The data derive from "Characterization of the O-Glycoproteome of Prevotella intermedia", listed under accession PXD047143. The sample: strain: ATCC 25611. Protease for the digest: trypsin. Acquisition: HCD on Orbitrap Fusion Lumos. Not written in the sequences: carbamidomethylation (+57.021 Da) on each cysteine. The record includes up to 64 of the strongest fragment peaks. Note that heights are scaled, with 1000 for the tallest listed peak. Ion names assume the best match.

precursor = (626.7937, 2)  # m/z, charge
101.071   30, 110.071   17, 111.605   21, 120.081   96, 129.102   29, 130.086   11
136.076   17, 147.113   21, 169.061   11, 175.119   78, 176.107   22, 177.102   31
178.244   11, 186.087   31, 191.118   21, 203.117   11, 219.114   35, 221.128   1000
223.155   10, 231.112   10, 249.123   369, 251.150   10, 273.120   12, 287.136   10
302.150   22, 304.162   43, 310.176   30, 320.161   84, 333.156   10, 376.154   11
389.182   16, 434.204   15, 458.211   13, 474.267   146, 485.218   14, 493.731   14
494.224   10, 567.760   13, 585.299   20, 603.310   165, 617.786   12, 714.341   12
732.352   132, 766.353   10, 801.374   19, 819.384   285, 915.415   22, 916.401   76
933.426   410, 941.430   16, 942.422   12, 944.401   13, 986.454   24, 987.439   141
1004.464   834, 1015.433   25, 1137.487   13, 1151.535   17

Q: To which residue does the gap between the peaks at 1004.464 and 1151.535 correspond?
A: The match is phenylalanine (F): gap 147.071, residue mass 147.068.

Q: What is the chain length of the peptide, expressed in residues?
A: A total of 11 residues.

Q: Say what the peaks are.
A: y1 = 175.119; y2 = 304.162; y4 = 474.267; y5 = 603.310; y6 = 732.352; y7 = 819.384; y8 = 933.426; y9 = 1004.464; y10 = 1151.535; b2 = 249.123; b3 = 320.161; b4 = 434.204; y2-NH3 = 287.136; y5-H2O = 585.299; y6-H2O = 714.341; y7-H2O = 801.374; y8-H2O = 915.415; y8-NH3 = 916.401; y8-H2O++ = 458.211; y9-H2O = 986.454; y9-NH3 = 987.439; y9-H2O++ = 493.731; y9-NH3++ = 494.224; y10-NH3++ = 567.760; b2-H2O = 231.112; b3-H2O = 302.150; a2 = 221.128; precursor-H2O++ = 617.786; internal-AN = 186.087; internal-FA-CO = 191.118; internal-FA = 219.114; internal-ANS = 273.120; internal-FAN = 333.156; Imm-F = 120.081

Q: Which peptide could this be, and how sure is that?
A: TFANSEEGIER
P(correct): 0.99

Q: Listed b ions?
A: b2, b3 and b4.